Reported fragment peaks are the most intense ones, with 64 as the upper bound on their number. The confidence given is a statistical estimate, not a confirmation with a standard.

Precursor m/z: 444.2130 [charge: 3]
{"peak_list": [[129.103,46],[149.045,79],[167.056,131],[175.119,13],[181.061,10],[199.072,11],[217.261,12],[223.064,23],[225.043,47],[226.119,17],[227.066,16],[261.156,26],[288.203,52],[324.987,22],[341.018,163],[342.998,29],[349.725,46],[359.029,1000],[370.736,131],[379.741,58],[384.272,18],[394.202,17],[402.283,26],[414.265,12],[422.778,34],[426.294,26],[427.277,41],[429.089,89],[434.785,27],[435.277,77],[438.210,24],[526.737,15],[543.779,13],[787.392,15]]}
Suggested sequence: EDGNKPGKEDNK
Conf.: 0.90
Formula: C53H87N17O23
Calculated monoisotopic mass: 1329.6161 Da
Mass error: +0.8 ppm
Matched intensity: 7%
Bonds covered: 3 of 11
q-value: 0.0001
Precursor neutral mass: 1329.617 Da
Order not shown by the fragments: E1-D2, G3-K5, P6-D10, N11-K12
Peak assignments:
129.103  y1-18
227.066  b2-18
261.156  y2
394.202  y7^2+
438.210  precursor-18^3+
526.737  b10-18^2+
543.779  y10^2+
787.392  y7

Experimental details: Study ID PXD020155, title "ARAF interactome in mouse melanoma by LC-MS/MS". The sample comes from Mus musculus. The sample: strain: NRAS-mutated mouse melanoma cells; material: cultured melanoma cells; medium: HAM F-12 with 10% fetal bovine serum; extract: anti-ARAF immunoprecipitation, on-bead tryptic digest. The digesting enzyme was trypsin. Instrument: Q Exactive HF-X; fragmentation: HCD.